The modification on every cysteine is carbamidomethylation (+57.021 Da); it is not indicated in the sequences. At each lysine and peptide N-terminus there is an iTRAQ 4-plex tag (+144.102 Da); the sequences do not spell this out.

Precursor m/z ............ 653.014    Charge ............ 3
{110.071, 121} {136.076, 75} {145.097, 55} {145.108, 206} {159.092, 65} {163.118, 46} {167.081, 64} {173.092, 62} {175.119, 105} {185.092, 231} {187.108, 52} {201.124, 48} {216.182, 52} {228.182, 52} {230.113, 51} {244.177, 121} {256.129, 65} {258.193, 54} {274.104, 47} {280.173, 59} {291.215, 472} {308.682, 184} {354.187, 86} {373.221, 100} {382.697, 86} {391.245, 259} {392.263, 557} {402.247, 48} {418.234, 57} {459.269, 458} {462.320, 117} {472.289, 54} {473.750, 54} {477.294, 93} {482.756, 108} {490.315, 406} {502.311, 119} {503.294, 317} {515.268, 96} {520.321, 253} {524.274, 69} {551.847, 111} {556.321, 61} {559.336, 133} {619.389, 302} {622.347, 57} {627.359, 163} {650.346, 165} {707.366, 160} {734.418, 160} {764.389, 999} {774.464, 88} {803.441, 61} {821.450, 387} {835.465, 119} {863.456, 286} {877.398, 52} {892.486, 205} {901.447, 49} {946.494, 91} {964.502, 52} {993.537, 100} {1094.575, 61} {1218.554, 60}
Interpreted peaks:
764.389 b6
392.263 y2
291.215 y1
490.315 b3
821.450 y6
503.294 y3-NH3
619.389 y4
863.456 b7
391.245 b2
520.321 y3
145.108 cleaved tag
892.486 y7
650.346 b4
734.418 y5
707.366 b5
244.177 b1
835.465 a7
502.311 y3-H2O
462.320 a3
993.537 y8
946.494 b8-H2O
173.092 internal TA
1094.575 y9
803.441 y6-H2O
622.347 a4
145.097 internal TA-CO
216.182 a1
964.502 b8
230.113 internal QT
201.124 internal VT
274.104 internal ASD
Leading candidate: VFVCGGVTTASDVQTK
Est. probability: 0.99
PTMs: only the fixed ones; Molecular formula: C79[13C]6H141N21[15N]2O27S; Matched intensity: 66%; Bond coverage: 15 of 15; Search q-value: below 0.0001; From protein: Calicin (Ccin, Q8CDE2); Location: 527-542; Precursor neutral mass: 1956.020 Da; Residues the ladder does not order: none

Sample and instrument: The biological material was derived from Mus musculus. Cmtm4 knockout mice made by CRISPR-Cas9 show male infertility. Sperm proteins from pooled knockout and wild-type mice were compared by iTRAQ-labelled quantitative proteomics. The sample: material: sperm; itraq mix: Cmtm4 knockout and wild type. The digest was prepared with trypsin. The experiment used Q Exactive as its mass spectrometer.